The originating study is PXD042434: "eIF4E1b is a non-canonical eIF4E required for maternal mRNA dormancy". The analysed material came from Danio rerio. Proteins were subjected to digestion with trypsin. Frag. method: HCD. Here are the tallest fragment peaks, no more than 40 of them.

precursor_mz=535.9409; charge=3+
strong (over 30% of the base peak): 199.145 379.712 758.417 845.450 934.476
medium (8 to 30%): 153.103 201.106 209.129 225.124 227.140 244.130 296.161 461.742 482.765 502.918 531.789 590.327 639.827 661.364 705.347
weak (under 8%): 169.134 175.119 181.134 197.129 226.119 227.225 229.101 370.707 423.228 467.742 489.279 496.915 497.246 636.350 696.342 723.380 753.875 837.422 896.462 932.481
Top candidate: VPMTDKPNSTVNFR
Chance of being right: 99%
Modifications: none; Monoisotopic mass: 1604.7981 Da; Precursor mass error: +1.7 ppm; Intensity explained: 28%; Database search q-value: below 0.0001
Peak labels: y1+ = 175.12, y5+ = 636.35, y6+ = 723.38, y7+ = 837.42, y8+ = 934.48, y8++ = 467.74, y9++ = 531.79, y11++ = 639.83, y12++ = 705.35, y13++ = 753.88, y13+++ = 502.92, b2+ = 197.13, y12-H2O++ = 696.34, a2+ = 169.13